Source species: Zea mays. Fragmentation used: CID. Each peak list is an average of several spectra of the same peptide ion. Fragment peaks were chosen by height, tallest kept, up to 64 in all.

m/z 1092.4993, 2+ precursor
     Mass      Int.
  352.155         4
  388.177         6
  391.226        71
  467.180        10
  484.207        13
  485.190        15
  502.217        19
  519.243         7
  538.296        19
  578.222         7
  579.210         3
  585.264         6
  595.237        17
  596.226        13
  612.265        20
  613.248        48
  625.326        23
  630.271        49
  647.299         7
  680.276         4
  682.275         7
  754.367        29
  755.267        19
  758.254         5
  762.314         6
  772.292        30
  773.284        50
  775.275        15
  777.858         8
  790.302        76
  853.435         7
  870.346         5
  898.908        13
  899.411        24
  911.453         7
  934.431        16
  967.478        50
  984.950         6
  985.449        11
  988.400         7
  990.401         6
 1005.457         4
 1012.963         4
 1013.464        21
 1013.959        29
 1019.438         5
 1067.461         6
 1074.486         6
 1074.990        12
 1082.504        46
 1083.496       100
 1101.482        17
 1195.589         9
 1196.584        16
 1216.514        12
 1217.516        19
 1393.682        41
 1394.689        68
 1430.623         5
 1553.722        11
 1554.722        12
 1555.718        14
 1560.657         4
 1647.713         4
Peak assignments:
391.226 y3 +PFK
538.296 y4 +F
625.326 y5 +S
754.367 y6 +E
853.435 y7 +V
967.478 y9 +GG
1082.504 y10 +D
1195.589 y11 +I
1393.682 y13 +PT
1553.722 y14 +C(cam)
898.908 y16++ +NQ(deam)
934.431 y17++ +A
984.950 y18++ +T
1013.464 y19++ +G
388.177 b5
502.217 b6 +N
1217.516 b12
1430.623 b15 +GGV
484.207 b6-H2O
485.190 b6-NH3
613.248 b7-H2O
773.284 b8-H2O
870.346 b9-H2O
1083.496 parent-H2O++
899.411 y16++ isotope
985.449 y18++ isotope
1013.959 y19++ isotope
1394.689 y13 isotope
1554.722 y14 isotope
1555.718 y14 2nd isotope
Best match: GTGTANQ(deam)C(cam)PTIDGGVESFPFK
How sure: 95%
PTMs: deamidation on Q7 and carbamidomethylation on C8
Calculated mass: 2182.9841 Da
Residues whose order the peaks leave open: G1-T2, P9-T10, P19-K21